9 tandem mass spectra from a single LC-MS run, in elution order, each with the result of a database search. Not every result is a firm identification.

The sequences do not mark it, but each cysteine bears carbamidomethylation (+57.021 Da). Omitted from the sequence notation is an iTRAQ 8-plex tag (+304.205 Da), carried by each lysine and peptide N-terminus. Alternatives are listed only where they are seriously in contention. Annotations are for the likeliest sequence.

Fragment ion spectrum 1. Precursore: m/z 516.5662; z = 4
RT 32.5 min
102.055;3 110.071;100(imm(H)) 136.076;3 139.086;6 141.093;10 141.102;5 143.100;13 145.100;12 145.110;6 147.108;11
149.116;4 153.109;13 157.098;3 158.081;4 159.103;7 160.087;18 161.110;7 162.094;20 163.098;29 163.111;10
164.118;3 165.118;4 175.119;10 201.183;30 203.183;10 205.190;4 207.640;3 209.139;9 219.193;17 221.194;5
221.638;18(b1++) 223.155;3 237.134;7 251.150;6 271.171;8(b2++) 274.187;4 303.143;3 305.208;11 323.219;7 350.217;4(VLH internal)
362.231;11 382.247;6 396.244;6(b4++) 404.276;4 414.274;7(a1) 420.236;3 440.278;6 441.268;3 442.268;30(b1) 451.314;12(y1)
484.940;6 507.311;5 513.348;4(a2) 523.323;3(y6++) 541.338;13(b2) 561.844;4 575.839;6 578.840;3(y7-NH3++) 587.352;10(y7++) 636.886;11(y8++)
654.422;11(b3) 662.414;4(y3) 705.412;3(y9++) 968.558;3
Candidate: HVLHVQLNRPNK, 99%
Elemental formula: C78[13C]14H155N29[15N]2O22 | Calculated monoisotopic mass: 2062.2373 Da | Mass error: -0.8 ppm

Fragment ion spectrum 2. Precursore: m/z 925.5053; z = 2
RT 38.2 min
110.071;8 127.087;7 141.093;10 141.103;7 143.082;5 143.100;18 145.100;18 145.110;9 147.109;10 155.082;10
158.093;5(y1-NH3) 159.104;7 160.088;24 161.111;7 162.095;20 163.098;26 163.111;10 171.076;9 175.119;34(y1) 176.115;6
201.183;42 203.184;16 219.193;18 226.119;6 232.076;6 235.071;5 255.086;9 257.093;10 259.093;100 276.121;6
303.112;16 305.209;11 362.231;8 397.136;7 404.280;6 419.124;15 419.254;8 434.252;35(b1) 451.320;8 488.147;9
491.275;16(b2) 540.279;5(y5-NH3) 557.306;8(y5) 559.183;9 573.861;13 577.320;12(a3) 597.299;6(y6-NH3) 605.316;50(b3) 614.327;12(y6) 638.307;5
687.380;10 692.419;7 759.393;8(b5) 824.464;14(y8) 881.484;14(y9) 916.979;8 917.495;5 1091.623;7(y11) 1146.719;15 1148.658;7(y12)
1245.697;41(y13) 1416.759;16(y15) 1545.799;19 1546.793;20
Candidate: EGNPGPLGPIGP[Oxidation]P[Oxidation]GVR, 70%

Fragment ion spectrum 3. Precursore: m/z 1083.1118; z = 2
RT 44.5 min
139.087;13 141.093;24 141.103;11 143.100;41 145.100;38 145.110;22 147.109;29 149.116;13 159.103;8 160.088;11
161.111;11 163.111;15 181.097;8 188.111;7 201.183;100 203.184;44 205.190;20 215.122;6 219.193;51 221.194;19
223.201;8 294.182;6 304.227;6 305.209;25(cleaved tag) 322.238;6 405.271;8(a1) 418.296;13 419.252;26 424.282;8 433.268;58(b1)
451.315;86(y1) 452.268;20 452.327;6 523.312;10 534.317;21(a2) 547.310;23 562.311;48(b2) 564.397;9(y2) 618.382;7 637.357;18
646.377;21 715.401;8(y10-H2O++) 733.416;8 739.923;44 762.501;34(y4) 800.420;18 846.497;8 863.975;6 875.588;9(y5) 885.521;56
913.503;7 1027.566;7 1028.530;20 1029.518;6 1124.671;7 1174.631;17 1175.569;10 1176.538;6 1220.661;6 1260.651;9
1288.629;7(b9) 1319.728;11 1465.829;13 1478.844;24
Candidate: QEPGENSEILPTLK isolated at M+2, 99%
Elemental formula: C81[13C]14H159N23[15N]2O31 | Calculated monoisotopic mass: 2162.2044 Da

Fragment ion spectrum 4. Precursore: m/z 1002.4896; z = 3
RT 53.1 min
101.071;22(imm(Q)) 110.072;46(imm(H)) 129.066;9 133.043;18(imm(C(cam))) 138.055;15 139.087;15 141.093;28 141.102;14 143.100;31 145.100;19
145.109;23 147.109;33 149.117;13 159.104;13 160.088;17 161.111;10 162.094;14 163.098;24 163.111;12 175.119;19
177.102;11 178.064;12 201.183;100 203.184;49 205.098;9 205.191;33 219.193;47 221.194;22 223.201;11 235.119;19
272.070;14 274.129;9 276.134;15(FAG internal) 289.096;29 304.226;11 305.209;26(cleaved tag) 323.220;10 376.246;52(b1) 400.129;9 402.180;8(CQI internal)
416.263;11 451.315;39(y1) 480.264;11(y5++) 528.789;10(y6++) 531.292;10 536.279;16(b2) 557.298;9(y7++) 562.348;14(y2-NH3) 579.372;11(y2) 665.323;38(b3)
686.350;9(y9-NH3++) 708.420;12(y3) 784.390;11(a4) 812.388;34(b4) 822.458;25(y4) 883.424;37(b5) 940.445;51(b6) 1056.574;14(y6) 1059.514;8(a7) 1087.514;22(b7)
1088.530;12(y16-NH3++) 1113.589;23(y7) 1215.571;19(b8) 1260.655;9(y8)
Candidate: ACEFAGFQCQIQFGPHNEQK isolated at M+1, 90%
Elemental formula: C118[13C]14H198N36[15N]2O38S2 | Calculated monoisotopic mass: 3003.4581 Da

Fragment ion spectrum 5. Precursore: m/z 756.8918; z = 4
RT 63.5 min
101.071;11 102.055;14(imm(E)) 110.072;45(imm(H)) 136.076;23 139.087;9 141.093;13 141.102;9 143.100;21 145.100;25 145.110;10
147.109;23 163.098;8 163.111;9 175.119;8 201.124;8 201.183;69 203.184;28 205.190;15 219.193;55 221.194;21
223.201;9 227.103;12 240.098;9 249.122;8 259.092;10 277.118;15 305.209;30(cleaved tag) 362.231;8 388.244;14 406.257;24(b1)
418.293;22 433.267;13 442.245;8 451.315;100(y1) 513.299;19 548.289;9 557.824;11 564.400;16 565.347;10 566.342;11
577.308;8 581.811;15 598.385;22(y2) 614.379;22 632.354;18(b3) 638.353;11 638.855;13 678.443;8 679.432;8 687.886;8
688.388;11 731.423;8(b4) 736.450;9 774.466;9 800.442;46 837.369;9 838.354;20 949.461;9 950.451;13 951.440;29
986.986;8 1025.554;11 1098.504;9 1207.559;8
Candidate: TPEVTCVVVDVSHEDPEVQ[Deamidated]FK isolated at M+1, 35%; TPEVTCVVVDVSHEDPEVQFK isolated at M+2, 25%

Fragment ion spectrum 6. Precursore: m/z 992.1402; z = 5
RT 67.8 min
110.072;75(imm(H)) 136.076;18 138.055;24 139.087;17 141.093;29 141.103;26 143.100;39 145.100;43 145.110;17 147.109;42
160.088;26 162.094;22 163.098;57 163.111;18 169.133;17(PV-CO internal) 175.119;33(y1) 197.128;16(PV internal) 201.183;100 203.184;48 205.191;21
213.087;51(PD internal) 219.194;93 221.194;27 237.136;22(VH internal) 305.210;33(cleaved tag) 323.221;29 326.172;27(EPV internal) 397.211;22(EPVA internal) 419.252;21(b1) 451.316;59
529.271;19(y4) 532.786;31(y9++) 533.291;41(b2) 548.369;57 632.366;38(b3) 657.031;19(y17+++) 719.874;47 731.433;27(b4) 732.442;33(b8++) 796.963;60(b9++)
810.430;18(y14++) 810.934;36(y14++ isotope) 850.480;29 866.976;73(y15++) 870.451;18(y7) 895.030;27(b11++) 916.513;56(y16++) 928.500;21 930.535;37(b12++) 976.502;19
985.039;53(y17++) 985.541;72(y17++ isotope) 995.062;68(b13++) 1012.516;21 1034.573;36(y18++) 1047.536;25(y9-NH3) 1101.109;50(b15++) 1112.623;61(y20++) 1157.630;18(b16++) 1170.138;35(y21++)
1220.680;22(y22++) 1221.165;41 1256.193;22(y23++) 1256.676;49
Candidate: NNVVSVNKEPVAEPDIMATN[Deamidated]GVVHVITNVLQPPANRPQER isolated at M+1, 60%; NNVVSVNKEPVAEPDIMATNGVVHVITNVLQPPANRPQER isolated at M+2, 30%

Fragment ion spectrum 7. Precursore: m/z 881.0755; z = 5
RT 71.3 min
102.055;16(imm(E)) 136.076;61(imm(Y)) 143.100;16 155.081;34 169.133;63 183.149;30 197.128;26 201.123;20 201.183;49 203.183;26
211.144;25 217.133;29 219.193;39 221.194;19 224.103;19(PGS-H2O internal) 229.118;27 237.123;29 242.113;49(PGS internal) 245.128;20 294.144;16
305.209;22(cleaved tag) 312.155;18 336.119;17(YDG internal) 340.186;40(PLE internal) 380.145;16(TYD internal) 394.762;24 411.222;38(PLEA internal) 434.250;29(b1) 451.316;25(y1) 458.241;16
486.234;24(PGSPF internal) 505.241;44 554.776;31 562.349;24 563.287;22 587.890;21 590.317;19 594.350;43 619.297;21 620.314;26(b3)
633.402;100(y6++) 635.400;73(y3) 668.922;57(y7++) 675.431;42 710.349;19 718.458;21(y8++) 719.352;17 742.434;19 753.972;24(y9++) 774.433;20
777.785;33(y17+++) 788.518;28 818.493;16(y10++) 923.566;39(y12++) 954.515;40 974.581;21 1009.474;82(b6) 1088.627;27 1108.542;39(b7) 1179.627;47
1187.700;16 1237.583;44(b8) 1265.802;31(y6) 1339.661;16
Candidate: EEGPYEVEVTYDGVPVPGSPFPLEAVAPTKPSK isolated at M+3, 90%
Elemental formula: C181[13C]21H313N44[15N]3O61 | Calculated monoisotopic mass: 4397.3451 Da

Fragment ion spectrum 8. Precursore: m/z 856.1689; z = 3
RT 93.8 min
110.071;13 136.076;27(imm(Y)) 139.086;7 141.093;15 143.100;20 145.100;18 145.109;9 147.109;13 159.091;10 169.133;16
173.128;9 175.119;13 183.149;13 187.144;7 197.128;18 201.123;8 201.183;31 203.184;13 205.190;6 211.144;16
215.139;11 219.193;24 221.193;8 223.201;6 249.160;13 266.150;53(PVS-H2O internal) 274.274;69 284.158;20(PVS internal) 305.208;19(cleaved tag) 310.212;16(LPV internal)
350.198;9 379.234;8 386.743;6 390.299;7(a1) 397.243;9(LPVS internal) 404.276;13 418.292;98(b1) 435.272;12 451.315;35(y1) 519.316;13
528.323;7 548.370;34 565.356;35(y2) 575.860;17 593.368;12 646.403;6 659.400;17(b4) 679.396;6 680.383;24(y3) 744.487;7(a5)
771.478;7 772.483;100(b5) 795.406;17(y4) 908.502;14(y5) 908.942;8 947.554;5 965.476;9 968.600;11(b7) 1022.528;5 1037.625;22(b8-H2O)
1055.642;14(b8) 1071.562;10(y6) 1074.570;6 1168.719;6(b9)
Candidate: LPSGLPVSLLTLYLDN[Deamidated]NK, 95%
Elemental formula: C104[13C]14H196N26[15N]2O34 | Calculated monoisotopic mass: 2565.4879 Da | Mass error: -1.2 ppm

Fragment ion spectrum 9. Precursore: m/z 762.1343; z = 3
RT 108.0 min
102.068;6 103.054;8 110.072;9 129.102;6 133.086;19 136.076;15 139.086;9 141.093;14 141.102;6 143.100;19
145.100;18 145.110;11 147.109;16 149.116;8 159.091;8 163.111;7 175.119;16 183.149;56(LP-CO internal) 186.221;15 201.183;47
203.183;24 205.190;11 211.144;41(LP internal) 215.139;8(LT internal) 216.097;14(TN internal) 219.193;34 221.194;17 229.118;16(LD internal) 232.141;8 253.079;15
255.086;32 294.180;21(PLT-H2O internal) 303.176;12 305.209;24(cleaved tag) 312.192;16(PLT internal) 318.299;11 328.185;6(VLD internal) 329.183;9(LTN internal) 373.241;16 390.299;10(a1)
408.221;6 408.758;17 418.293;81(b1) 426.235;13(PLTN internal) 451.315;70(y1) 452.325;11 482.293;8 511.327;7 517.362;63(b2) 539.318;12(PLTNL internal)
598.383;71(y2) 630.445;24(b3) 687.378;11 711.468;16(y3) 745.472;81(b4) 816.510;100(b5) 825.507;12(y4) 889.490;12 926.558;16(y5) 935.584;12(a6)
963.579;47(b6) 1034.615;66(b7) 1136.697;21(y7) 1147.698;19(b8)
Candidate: LVLDAFALPLTNLFK isolated at M+1, 99%
Elemental formula: C96[13C]14H179N23[15N]2O26 | Calculated monoisotopic mass: 2282.3863 Da

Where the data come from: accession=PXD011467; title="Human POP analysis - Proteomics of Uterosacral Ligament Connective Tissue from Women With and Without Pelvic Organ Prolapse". The sample was obtained from Homo sapiens. Sample conditions: material: uterosacral ligament connective tissue. The protease here was trypsin. These spectra were measured on Q Exactive.